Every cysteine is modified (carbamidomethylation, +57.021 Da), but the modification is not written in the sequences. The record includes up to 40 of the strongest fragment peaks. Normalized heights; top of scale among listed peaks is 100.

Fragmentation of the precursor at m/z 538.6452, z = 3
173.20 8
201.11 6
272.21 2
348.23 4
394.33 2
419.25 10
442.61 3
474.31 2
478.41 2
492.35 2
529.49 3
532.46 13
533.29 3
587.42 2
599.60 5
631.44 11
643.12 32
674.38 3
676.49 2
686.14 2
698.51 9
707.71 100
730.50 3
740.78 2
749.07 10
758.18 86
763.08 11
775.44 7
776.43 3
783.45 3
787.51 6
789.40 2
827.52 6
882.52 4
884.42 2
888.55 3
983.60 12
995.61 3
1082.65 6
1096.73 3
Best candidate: VTESTRLPVVIAGGSK
Posterior probability: 0.99
Mods: none
Monoisotopic mass: 1612.9148 Da
Precursor error: -0.6 ppm
Share of listed intensity explained: 85%
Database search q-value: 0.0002
Residues the ladder does not order: G13-K16
Annotation: 348.23: y4; 419.25: y5; 532.46: y6; 631.44: y7; 730.50: y8; 827.52: y9; 1096.73: y11; 599.60: y12(2+); 643.12: y13(2+); 707.71: y14(2+); 758.18: y15(2+); 201.11: b2; 674.38: b6; 787.51: b7; 884.42: b8; 983.60: b9; 492.35: b9(2+); 1082.65: b10; 698.51: y14-H2O(2+); 749.07: y15-H2O(2+); 173.20: a2; 533.29: y6+i

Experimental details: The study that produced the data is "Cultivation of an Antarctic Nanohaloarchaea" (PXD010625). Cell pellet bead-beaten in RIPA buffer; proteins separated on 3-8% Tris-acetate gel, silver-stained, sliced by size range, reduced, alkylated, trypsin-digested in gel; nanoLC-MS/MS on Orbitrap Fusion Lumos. The sample: run type: fraction series; organism: Candidatus Nanohaloarchaeum antarcticus with Halorubrum lacusprofundi (enrichment co-culture); material: cells (whole cell protein extract); extract: SDS-PAGE gel slice, in-gel trypsin digest; fraction: gel slice below 52 kDa. Proteins were proteolysed with trypsin. Measurements were performed with Orbitrap Fusion Lumos as the instrument. Fragment tolerance: 0.5 m/z.